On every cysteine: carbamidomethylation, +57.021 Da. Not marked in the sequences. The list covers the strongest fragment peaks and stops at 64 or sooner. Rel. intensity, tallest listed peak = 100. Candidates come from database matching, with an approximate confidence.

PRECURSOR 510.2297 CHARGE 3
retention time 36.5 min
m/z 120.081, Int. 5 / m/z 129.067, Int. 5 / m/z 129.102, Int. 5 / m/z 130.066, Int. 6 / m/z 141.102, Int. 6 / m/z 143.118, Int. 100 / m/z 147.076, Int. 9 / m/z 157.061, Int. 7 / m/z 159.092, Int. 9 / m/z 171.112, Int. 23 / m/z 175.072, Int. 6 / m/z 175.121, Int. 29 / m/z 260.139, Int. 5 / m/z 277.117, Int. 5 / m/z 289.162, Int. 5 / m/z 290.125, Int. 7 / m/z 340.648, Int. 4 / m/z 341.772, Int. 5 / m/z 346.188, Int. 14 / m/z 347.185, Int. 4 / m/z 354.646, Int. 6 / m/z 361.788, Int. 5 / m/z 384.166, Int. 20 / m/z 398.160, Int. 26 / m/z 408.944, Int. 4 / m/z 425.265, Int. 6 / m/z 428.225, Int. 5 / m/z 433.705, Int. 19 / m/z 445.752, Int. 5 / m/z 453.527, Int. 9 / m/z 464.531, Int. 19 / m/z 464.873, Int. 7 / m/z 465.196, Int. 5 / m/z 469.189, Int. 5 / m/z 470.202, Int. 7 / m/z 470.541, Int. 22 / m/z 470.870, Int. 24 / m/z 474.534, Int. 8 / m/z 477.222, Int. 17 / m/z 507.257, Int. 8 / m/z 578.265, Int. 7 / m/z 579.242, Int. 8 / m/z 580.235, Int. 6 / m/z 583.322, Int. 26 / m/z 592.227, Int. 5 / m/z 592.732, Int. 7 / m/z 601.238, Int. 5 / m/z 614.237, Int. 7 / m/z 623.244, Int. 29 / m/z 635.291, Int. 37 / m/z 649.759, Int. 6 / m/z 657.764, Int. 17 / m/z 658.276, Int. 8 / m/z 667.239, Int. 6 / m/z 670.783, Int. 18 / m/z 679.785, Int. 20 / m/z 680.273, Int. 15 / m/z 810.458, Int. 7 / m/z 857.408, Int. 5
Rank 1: GILAADESVGTMGNR with a calcium ion in place of two protons (+37.947 Da); the site is not settled
Match probability: 90%
From protein: Fructose-bisphosphate aldolase B (Aldob, P00884)
Location: 29-43
Species: Rattus norvegicus
Matched peaks: 143.118: a2, 635.291: y6, 175.121: y1, 623.244: y12++, 171.112: b2, 679.785: y13++, 670.783: y13-H2O++, 477.222: y4, 453.527: y13+++, 579.242: b6, 578.265: y5, 614.237: y12-H2O++, 289.162: y2

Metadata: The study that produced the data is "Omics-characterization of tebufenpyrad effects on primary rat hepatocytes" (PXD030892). The specimen is from Rattus norvegicus. Protease for the digest: trypsin. Which instrument? Q Exactive.